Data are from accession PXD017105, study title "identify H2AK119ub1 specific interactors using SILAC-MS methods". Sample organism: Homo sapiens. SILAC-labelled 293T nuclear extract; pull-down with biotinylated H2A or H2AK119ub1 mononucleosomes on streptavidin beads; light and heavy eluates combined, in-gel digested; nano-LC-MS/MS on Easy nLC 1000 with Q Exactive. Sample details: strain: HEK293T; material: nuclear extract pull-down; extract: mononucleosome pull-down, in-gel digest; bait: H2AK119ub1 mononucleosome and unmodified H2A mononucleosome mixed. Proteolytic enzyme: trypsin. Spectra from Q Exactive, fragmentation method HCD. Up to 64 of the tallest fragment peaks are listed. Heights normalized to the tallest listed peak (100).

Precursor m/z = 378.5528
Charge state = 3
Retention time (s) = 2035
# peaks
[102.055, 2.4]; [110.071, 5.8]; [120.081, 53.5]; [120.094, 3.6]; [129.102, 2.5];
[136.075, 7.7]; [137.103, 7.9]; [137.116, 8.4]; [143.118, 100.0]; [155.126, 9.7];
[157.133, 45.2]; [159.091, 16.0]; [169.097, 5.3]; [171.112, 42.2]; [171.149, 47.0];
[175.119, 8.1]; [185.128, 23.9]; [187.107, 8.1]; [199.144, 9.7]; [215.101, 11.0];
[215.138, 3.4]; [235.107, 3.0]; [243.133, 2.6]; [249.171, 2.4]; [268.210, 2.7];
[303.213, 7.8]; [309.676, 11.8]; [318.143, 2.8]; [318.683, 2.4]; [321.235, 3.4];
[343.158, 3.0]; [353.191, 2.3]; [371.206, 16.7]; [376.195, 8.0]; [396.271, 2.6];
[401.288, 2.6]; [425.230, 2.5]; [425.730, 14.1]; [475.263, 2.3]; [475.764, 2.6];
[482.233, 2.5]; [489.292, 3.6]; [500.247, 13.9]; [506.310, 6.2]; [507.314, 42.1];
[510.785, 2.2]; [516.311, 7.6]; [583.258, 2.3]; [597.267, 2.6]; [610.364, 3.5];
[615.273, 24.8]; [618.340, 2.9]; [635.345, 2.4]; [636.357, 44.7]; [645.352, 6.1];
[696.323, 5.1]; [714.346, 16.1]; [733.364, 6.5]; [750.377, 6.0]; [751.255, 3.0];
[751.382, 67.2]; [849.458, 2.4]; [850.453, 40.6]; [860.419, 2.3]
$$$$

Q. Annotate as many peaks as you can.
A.
155.126 y1 +K[+8.0142]
321.235 y2 +R[+10.0083]
507.314 y3 +W
636.357 y4 +E
318.683 y4^2+
751.382 y5 +D
376.195 y5^2+
850.453 y6 +V
425.730 y6^2+
475.263 y7^2+ +V
510.785 y8^2+ +A
185.128 b2 +LA
137.116 y1-18
618.340 y4-18
309.676 y4-18^2+
157.133 a2
143.118 internal-AV-28
171.112 internal-AV
171.149 internal-VV-28
187.107 internal-VD-28
199.144 internal-VV
215.101 internal-VD
597.267 internal-DEWR[+10.0083]
102.055 E immonium
159.091 W immonium
475.764 y7^2+ isotope

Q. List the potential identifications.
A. LAVVDEWR[+10.0083]K[+8.0142] (0.99)